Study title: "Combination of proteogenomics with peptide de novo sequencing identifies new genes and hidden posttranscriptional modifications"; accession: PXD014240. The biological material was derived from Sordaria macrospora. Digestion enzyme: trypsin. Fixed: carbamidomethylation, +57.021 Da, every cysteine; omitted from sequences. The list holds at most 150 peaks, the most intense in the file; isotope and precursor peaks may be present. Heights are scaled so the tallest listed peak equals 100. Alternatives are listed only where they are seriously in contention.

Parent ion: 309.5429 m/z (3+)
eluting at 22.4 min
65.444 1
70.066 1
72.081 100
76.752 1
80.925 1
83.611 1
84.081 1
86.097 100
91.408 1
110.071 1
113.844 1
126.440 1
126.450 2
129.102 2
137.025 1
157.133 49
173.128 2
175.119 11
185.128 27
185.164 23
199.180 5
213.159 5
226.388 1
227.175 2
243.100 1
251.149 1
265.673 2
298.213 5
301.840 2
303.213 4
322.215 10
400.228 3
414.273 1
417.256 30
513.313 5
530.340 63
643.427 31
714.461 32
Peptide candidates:
1) VLALLNKR	99%
Modified residues: none | Elemental formula: C42H79N13O10 | Calculated mass: 925.6073 Da | Mass error: -0.4 ppm | Bond coverage: 7 of 7 | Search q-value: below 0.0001 | Source protein: Ras-GAP domain-containing protein (SMACR_06397, A0A8S8ZC67) | Protein's organism: Sordaria macrospora | Stretches of unproven order: none
Labelled peaks:
175.119 y1
303.213 y2
417.256 y3
530.340 y4
265.673 y4^2
643.427 y5
322.215 y5^2
714.461 y6
414.273 y7^2
213.159 b2
400.228 y3-NH3
513.313 y4-NH3
185.164 a2
157.133 LA-CO internal
185.128 LA internal
199.180 LL-CO internal
227.175 LL internal
298.213 LAL internal
72.081 immonium V
84.081 immonium K-NH3
86.097 immonium L/I